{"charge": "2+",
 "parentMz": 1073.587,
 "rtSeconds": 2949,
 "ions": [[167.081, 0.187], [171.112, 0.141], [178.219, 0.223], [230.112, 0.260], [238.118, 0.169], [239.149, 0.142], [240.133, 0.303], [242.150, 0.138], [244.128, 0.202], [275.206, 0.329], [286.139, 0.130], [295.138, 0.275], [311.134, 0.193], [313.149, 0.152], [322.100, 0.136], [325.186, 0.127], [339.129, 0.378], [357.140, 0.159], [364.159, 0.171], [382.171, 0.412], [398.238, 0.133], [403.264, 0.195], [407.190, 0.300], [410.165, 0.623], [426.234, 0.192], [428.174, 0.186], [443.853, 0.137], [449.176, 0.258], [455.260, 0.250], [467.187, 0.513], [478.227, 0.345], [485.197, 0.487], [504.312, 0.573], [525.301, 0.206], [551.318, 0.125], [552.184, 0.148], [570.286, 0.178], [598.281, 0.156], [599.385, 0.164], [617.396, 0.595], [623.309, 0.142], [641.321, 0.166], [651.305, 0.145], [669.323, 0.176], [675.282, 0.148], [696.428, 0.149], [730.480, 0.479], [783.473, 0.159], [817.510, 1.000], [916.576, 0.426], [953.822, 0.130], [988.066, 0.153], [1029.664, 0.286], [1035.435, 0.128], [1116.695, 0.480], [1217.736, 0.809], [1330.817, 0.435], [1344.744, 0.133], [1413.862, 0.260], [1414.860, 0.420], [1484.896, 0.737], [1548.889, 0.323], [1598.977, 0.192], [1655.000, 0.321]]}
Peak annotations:
171.112,internal-GI
230.112,internal-TQ
242.150,internal-AGI
275.206,y2
313.149,internal-GPSA
339.129,b4-H2O
357.140,b4
403.264,y3
410.165,b5-H2O
426.234,internal-PSAGI
428.174,b5
467.187,b6-H2O
485.197,b6
504.312,y4
570.286,a7
598.281,b7
599.385,y5-H2O
617.396,y5
641.321,a8
651.305,b8-H2O
669.323,b8
730.480,y6
817.510,y7
916.576,y8
1029.664,y9
1116.695,y10
1217.736,y11
1330.817,y12
1413.862,y13-CH4SO
1414.860,y13-CH4SO M+1
1484.896,y14-CH4SO
1548.889,y14
1655.000,y16-CH4SO
Top candidate: DGPSAGIAM(+15.99)LTSLVSLLTQKK
Probability: 99%
Lower-ranked matches: none close
Molecular formula: C93H164N24O31S
Share of listed intensity explained: 67%
Backbone bonds with an ion: 16 of 20
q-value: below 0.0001
Measured neutral mass: 2145.159 Da

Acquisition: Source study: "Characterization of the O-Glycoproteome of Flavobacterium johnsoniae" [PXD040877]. This sample is of Flavobacterium johnsoniae UW101 origin. Digested with trypsin. Source instrument: Orbitrap Fusion Lumos.